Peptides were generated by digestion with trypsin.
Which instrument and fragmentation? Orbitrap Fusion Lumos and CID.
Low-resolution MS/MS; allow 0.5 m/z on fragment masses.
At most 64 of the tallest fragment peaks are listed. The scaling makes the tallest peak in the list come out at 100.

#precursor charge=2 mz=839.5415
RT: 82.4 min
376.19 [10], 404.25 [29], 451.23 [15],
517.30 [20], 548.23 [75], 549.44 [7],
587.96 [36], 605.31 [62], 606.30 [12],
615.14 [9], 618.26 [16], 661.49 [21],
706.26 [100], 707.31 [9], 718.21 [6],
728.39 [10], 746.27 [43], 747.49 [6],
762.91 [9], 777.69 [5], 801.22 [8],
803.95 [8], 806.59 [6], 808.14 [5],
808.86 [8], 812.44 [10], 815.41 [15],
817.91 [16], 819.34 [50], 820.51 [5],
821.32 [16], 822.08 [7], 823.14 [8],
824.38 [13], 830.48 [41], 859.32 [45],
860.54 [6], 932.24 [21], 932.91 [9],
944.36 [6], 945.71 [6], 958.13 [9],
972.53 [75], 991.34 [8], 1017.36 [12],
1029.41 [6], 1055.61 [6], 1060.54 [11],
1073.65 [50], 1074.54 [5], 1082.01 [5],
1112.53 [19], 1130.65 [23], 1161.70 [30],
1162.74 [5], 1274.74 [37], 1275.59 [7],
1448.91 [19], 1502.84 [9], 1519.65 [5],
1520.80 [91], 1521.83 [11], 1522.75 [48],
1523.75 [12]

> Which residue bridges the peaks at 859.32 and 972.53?
That is a gap of 113.21, so it matches leucine or isoleucine (L/I) (residue mass 113.08).

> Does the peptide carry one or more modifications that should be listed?
Yes. Modification(s): a TMTpro tag on the N-terminus and a TMTpro tag on K10.

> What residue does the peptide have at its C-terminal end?
That is lysine (K).

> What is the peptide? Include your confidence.
[+304.2071]-VLTQLITGPK[+304.2071]
Conf.: 99%

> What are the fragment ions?
y4	706.26
b6	972.53
y2	548.23
y3	605.31
b7	1073.65
y5	819.34
b5	859.32
b4	746.27
precursor-H2O++	830.48
y9	1274.74
y8	1161.70
b1	404.25
b8	1130.65
b2	517.30
b8-H2O	1112.53
b3	618.26
y1	451.23
y3 isotope	606.30
y7	1060.54
b4-H2O	728.39
a1	376.19
y4 isotope	707.31
y9 isotope	1275.59
b7-H2O	1055.61
a4	718.21
y8 isotope	1162.74
y5 isotope	820.51
b7 isotope	1074.54

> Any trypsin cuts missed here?
It has none.

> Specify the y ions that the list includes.
y1, y2, y3, y4, y5, y7, y8 and y9.